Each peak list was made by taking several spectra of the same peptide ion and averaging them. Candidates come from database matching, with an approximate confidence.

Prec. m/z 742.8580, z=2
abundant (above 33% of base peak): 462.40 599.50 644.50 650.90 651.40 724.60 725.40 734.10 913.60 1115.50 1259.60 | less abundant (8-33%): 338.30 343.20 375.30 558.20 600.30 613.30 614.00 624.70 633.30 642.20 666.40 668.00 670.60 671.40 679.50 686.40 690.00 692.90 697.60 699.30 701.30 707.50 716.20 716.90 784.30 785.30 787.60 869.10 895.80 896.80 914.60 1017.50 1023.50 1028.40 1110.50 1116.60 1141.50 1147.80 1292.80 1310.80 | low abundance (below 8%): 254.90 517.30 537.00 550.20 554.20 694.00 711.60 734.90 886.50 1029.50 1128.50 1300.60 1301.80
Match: AIGQSDENAHSSIR, 99%
Mods: none; Monoisotopic mass: 1483.7015 Da; Intensity explained: 46%; Stretches of unproven order: G3-Q4, S12-I13
Assignments: y3 +SIR (375.30), y4 +S (462.40), y5 +H (599.50), y6 +A (670.60), y7 +N (784.30), y8 +E (913.60), y9 +D (1028.40), y10 +S (1115.50), y12 +GQ (1300.60), y12++ (650.90), y13++ +I (707.50), b7 (701.30), b9 +NA (886.50), b10 +H (1023.50), b11 +S (1110.50), b13 +SI (1310.80), b6-H2O (554.20), p-H2O++ (734.10), y6 iso1 (671.40), y7 iso1 (785.30), y8 iso1 (914.60), y9 iso1 (1029.50), y10 iso1 (1116.60)

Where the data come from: The origin of the sample is Schizosaccharomyces pombe. Fragmentation mode: CID. Fragment tolerance: 0.5 m/z.